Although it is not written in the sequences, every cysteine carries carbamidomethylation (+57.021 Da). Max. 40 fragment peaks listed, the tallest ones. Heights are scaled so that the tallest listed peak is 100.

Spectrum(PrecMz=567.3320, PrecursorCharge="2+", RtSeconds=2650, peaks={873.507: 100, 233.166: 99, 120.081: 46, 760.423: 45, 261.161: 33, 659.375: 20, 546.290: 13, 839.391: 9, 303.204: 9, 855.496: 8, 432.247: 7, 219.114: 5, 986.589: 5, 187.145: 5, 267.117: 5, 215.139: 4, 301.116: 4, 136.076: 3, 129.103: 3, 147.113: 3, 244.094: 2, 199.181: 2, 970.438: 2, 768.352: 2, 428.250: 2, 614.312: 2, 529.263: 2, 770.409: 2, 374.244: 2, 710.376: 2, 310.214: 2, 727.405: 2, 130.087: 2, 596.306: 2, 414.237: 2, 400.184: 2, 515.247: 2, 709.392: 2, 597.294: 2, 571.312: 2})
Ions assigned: y8 873.507 | a2 233.166 | immonium F 120.081 | y7 760.423 | b2 261.161 | y6 659.375 | y5 546.290 | y3 303.204 | y8-H2O 855.496 | y4 432.247 | y9 986.589 | int. LT-CO 187.145 | int. LT 215.139 | int. NEG 301.116 | y1-H2O 129.103 | y1 147.113 | int. NE 244.094 | y8-H2O++ 428.250 | y5-NH3 529.263 | b3 374.244 | y1-NH3 130.087 | y4-H2O 414.237 | int. NEGV 400.184
Candidate: FILTLNEGVK (99%)
Formula: C53H88N12O15
Monoisotopic mass: 1132.6492 Da
Precursor error: +0.2 ppm
Share of listed intensity explained: 90%
From protein: Serine/threonine-protein phosphatase 2A activator (PTPA, Q15257)
Residues: 51-60
Taxon: Homo sapiens
Precursor neutral mass: 1132.649 Da
Residues the ladder does not order: G8-V9

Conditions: Taxon: Homo sapiens. Note that fragmentation was by HCD.